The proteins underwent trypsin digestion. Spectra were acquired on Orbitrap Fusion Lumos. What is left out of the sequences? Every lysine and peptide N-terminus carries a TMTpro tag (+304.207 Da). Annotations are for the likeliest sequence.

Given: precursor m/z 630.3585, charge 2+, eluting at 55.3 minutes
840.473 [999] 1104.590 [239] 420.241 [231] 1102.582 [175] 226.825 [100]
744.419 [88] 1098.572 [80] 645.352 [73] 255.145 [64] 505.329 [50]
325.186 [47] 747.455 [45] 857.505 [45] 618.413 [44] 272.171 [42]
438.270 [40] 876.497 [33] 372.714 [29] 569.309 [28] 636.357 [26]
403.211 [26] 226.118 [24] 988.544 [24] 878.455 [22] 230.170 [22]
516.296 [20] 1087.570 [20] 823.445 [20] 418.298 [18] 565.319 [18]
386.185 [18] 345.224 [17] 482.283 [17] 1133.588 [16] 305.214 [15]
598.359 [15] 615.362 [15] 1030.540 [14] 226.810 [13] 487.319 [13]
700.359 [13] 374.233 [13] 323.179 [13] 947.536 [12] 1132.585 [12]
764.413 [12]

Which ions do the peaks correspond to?
226.118: int(PQ), 255.145: y2-NH3, 272.171: y2, 305.214: whole tag, 325.186: int(PQV), 386.185: y3-NH3, 403.211: y3, 420.241: b1, 438.270: int(PQVI), 516.296: y4, 569.309: int(PQVIM), 615.362: y5, 645.352: b3, 744.419: b4, 823.445: y7-NH3, 840.473: y7, 857.505: b5, 988.544: b6

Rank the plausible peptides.
DPQVIMPR
ID confidence: firm
Probably co-isolated: LSLEEANQAM(+15.99)HGLR, 3+, precursor 630.33. Ions: 345.224: y3, 482.283: y4, 505.329: b2, 618.413: b3, 700.359: y6, 747.455: b4, 876.497: b5, 947.536: b6